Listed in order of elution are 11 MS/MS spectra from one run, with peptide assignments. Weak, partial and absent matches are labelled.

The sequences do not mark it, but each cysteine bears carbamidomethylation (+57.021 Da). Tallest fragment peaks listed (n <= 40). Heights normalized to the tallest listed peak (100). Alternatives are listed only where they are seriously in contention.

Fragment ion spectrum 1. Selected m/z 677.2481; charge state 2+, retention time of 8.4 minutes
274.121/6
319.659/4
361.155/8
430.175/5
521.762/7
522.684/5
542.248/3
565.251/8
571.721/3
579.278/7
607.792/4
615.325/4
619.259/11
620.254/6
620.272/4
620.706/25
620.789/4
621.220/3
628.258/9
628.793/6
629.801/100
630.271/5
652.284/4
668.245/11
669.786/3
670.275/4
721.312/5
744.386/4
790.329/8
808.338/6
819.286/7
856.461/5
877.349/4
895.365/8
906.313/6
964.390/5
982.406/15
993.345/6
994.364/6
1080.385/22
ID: LCSSSS[+79.9663]SDTSSR [more likely than not]; or LCSSSSS[+79.9663]DTSSR [less likely]
The fragments leave the site open.
Fragment ions (best match): 274.12 -> b2, 361.16 -> b3, 430.18 -> b4-H2O, 565.25 -> y5, 571.72 -> y11-H3PO4^2, 620.71 -> y11^2, 628.26 -> precursor-H3PO4^2, 652.28 -> y6, 668.25 -> precursor-H2O^2, 721.31 -> y7-H3PO4, 808.34 -> y8-H3PO4, 819.29 -> y7, 895.37 -> y9-H3PO4, 906.31 -> y8, 982.41 -> y10-H3PO4, 993.35 -> y9, 994.36 -> b10-H3PO4, 1080.39 -> y10

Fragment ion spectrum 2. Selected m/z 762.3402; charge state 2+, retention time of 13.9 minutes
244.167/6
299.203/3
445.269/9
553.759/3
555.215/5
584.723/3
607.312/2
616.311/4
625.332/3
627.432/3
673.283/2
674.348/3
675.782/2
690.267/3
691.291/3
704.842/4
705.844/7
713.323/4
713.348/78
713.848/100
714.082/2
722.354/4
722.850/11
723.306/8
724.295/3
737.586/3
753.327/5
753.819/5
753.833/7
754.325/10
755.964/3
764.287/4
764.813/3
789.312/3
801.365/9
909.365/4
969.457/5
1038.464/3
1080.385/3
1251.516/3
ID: KGLGGSDGEPASGS[+79.9663]PK [about even]; or KGLGGSDGEPAS[+79.9663]GSPK [less likely]
The fragments leave the site open.
Fragment ions (best match): 244.17 -> y2, 299.20 -> b3, 555.22 -> y5, 584.72 -> y12^2, 625.33 -> y7-H3PO4, 713.35 -> precursor-H3PO4^2, 713.85 -> precursor-H3PO4^2 13C, 723.31 -> y7, 753.33 -> precursor-H2O^2, 753.83 -> precursor-NH3^2, 801.37 -> b9, 909.37 -> y9, 969.46 -> b11, 1038.46 -> b12-H2O

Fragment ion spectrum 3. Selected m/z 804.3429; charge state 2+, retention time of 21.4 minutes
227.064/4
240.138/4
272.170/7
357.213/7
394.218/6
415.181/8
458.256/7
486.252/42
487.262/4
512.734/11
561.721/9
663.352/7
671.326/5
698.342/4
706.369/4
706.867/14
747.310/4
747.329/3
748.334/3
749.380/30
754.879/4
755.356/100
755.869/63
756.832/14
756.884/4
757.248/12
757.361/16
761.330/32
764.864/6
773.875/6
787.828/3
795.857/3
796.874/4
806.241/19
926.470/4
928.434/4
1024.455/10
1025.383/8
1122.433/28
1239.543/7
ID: VKEEPPS[+79.9663]PPQS[+79.9663]PR [highly likely]
PTMs: phosphorylation on S7 and phosphorylation on S11
Mass error: -5.0 ppm
Explained intensity: 56%
Fragment ions: 272.17 -> y2, 357.21 -> b3, 415.18 -> b7-H2O^2, 458.26 -> a4, 486.25 -> b4, 512.73 -> y9-H3PO4^2, 561.72 -> y9^2, 663.35 -> y6-H3PO4, 749.38 -> b7-H3PO4, 755.36 -> precursor-H3PO4^2, 761.33 -> y6, 1025.38 -> y8, 1122.43 -> y9

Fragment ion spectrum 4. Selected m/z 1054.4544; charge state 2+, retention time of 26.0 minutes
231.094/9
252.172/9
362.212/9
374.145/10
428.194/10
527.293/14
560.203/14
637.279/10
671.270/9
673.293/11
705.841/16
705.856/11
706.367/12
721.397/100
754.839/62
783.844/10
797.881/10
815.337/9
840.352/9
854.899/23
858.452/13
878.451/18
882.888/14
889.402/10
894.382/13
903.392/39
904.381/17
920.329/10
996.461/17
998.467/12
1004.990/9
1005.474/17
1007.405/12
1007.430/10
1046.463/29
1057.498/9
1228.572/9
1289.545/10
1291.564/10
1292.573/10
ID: AGSSPCLGSSSAASS[+79.9663]PPPPASR [more likely than not]; or AGSSPCLGSSSAAS[+79.9663]SPPPPASR [less likely]
The fragments leave the site open.
Fragment ions (best match): 428.19 -> int PCLG, 527.29 -> y5, 637.28 -> y13-H2O^2, 673.29 -> b7, 721.40 -> y7, 894.38 -> y18-H2O^2, 903.39 -> y18^2, 904.38 -> b10, 1005.47 -> precursor-H3PO4^2, 1046.46 -> y10, 1289.55 -> b15-H3PO4, 1291.56 -> y13, 1292.57 -> y13 13C

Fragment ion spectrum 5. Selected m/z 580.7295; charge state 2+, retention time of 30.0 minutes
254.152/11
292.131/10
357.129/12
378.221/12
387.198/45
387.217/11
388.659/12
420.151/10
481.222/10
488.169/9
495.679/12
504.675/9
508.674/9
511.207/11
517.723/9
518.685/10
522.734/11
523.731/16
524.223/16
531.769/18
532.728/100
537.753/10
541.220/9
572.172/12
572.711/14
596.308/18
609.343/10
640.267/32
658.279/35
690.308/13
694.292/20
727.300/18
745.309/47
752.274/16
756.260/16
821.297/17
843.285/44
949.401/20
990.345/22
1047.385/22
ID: LGFSSS[+79.9663]DPDR [more likely than not]; or LGFSS[+79.9663]SDPDR [less likely]
The fragments leave the site open.
Fragment ions (best match): 387.20 -> y3, 495.68 -> y8^2, 658.28 -> y6-H3PO4, 745.31 -> y7-H3PO4, 756.26 -> y6, 843.29 -> y7, 949.40 -> y9-H3PO4, 990.35 -> y8, 1047.39 -> y9

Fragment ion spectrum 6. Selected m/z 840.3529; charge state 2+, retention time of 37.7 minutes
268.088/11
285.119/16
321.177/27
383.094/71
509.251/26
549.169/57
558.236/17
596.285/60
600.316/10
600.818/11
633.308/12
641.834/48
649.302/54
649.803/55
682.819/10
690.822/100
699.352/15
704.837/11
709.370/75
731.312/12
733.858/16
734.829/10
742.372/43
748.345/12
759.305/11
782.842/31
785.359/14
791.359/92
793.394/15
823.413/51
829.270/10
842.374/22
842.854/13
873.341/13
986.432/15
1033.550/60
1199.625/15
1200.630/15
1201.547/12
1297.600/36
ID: SNT[+79.9663]PS[+79.9663]PLNLSSTSSK [highly likely]; or S[+79.9663]NTPS[+79.9663]PLNLSSTSSK [less likely]
The fragments leave the site open.
PTMs: phosphorylation on T3 and phosphorylation on S5
Mass error: +3.6 ppm
Explained intensity: 72%
Fragment ions (best match): 285.12 -> b3-H3PO4, 321.18 -> y3, 383.09 -> b3, 509.25 -> y5, 549.17 -> b5-H3PO4, 596.29 -> y6, 600.32 -> y12-H3PO4^2, 600.82 -> y12-H3PO4^2 13C, 649.30 -> y12^2, 649.80 -> y12^2 13C, 690.82 -> y13-H3PO4^2, 709.37 -> y7, 759.31 -> b7-H3PO4, 791.36 -> precursor-H3PO4^2, 823.41 -> y8, 873.34 -> b8-H3PO4, 986.43 -> b9-H3PO4, 1033.55 -> y10, 1199.63 -> y12-H3PO4, 1200.63 -> y12-H3PO4 13C, 1297.60 -> y12

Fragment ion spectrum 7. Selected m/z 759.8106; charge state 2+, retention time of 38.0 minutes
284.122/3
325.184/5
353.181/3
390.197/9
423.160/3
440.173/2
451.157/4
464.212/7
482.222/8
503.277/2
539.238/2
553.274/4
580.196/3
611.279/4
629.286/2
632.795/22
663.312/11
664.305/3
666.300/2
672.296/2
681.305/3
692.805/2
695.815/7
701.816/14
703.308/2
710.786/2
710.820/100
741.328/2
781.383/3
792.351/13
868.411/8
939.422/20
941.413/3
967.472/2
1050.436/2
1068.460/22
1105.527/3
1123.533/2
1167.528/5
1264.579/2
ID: SS[+79.9663]PVEFECINEK [more likely than not]; or S[+79.9663]SPVEFECINEK [less likely]
The fragments leave the site open.
Fragment ions (best match): 353.18 -> b4-H3PO4, 390.20 -> y3, 423.16 -> a4, 451.16 -> b4, 482.22 -> b5-H3PO4, 503.28 -> y4, 580.20 -> b5, 629.29 -> b6-H3PO4, 632.80 -> y10^2, 663.31 -> y5, 710.82 -> precursor-H3PO4^2, 792.35 -> y6, 939.42 -> y7, 1068.46 -> y8, 1167.53 -> y9, 1264.58 -> y10

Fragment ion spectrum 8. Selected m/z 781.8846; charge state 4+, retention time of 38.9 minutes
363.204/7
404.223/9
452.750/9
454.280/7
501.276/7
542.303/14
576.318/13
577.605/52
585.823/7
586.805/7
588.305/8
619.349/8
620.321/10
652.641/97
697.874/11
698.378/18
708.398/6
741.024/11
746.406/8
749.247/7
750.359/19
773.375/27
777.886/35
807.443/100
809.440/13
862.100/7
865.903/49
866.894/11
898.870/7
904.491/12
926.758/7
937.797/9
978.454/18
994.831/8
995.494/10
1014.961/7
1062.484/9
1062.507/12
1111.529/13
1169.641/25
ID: AATAARPPAPPPAPQPPS[+79.9663]PTPS[+79.9663]PPRPTLAR [about even]; or AATAARPPAPPPAPQPPSPT[+79.9663]PS[+79.9663]PPRPTLAR [less likely]; or AATAARPPAPPPAPQPPS[+79.9663]PT[+79.9663]PSPPRPTLAR [less likely]
The fragments leave the site open.
Fragment ions (best match): 363.20 -> int PPAP, 404.22 -> b9^2, 452.75 -> b10^2, 454.28 -> y8^2, 501.28 -> b11^2, 542.30 -> b6, 576.32 -> b13-H2O^2, 577.61 -> y15^3, 652.64 -> y17^3, 697.87 -> b15^2, 741.02 -> y20^3, 746.41 -> b16^2, 773.38 -> y21^3, 807.44 -> b9, 865.90 -> y15^2, 904.49 -> b10, 978.45 -> y17^2, 994.83 -> y28^3, 1062.51 -> y19^2, 1169.64 -> b13

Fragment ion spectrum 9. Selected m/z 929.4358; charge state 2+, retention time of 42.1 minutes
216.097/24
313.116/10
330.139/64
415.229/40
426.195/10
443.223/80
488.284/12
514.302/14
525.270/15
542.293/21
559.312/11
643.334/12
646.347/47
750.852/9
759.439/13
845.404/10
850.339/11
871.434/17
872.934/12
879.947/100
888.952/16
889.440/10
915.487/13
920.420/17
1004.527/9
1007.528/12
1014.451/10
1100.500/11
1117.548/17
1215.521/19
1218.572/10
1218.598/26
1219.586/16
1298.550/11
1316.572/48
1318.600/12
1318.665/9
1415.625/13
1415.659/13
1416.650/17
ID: SQNIVTDSS[+79.9663]SLSAEAIR [about even]; or SQNIVTDSSS[+79.9663]LSAEAIR [about even]
The fragments leave the site open.
Fragment ions (best match): 216.10 -> b2, 313.12 -> b3-NH3, 330.14 -> b3, 415.23 -> y8-NH3^2, 426.20 -> b4-NH3, 443.22 -> b4, 488.28 -> y4, 525.27 -> b5-NH3, 542.29 -> b5, 559.31 -> y5, 643.33 -> b6, 646.35 -> y6, 759.44 -> y7, 845.40 -> b8, 915.49 -> y9-H3PO4, 920.42 -> precursor-H2O^2, 1100.50 -> y10, 1117.55 -> y11-H3PO4, 1215.52 -> y11, 1218.60 -> y12-H3PO4, 1298.55 -> y12-H2O, 1316.57 -> y12, 1415.63 -> y13

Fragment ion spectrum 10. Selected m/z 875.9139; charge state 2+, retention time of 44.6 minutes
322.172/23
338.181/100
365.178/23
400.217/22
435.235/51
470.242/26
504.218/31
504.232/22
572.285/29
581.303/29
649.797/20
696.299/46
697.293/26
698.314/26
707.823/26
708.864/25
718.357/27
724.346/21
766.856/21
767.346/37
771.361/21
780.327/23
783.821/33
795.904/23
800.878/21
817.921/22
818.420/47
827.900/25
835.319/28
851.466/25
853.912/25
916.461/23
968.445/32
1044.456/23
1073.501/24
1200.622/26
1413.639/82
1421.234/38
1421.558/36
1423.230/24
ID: SLHPWYGITPTSS[+79.9663]PK [about even]; or SLHPWYGITPTS[+79.9663]SPK [less likely]
The fragments leave the site open.
Fragment ions (best match): 338.18 -> b3, 400.22 -> y4-H3PO4, 435.24 -> b4, 649.80 -> y11-H2O^2, 696.30 -> y6, 698.31 -> y12-H2O^2, 718.36 -> int PWYGIT, 766.86 -> y13-H2O^2, 767.35 -> y13-NH3^2, 780.33 -> y7-NH3, 1413.64 -> y12

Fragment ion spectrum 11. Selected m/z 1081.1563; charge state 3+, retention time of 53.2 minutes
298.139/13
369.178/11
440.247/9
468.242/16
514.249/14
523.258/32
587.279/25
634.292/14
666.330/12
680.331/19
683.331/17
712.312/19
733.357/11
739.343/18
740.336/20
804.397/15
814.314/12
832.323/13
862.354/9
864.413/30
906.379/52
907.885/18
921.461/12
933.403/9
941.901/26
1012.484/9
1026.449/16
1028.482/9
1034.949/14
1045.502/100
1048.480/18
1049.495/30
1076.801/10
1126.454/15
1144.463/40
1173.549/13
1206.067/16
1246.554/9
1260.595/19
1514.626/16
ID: T[+79.9663]PQPGSPSPNTPCLPEAAVSQPGSAVASDWR [about even]; or TPQPGS[+79.9663]PSPNTPCLPEAAVSQPGSAVASDWR [less likely]; or TPQPGSPS[+79.9663]PNTPCLPEAAVSQPGSAVASDWR [less likely]
The fragments leave the site open.
Fragment ions (best match): 298.14 -> int PEA, 369.18 -> int SPSP, 468.24 -> int PEAAV, 514.25 -> y10-H2O^2, 523.26 -> y10^2, 587.28 -> y11^2, 634.29 -> y5, 680.33 -> y13^2, 733.36 -> y6, 804.40 -> y7, 814.31 -> b8-H2O, 832.32 -> b8, 864.41 -> y17^2, 1028.48 -> y10-NH3, 1045.50 -> y10, 1048.48 -> precursor-H3PO4^3, 1049.50 -> y20^2, 1126.45 -> b11-H2O, 1144.46 -> b11, 1173.55 -> y11, 1260.60 -> y12, 1514.63 -> b14

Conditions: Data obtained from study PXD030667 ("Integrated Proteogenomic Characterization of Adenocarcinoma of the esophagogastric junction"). The specimen is from Homo sapiens. Protease: trypsin. Instrument | autoflex.